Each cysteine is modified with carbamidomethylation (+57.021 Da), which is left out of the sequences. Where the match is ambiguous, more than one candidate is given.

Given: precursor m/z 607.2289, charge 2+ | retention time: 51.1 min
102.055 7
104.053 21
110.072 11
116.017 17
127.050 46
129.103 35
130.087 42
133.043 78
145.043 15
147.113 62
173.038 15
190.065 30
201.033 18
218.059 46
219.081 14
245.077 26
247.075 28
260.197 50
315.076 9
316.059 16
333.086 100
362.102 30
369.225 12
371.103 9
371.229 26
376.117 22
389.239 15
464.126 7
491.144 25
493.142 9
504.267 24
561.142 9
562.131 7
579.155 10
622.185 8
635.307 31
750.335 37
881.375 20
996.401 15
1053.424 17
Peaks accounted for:
y1	147.113
y5	635.307
y7	881.375
y8	996.401
y9	1053.424
b2	218.059
b3	333.086
b5	579.155
y1-H2O	129.103
y1-NH3	130.087
b3-H2O	315.076
b5-H2O	561.142
a1	133.043
a2	190.065
internal DM-CO	219.081
internal DM	247.075
internal DDM	362.102
internal DME	376.117
internal DDME	491.144
imm E	102.055
imm M	104.053
Peptide candidates:
1. CGDDMELMDK (toss-up)
2. CGDMDELMDK (toss-up)
Measured neutral mass: 1212.443 Da

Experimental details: Proteins were digested with trypsin. How were the spectra acquired? On Q Exactive HF, using HCD.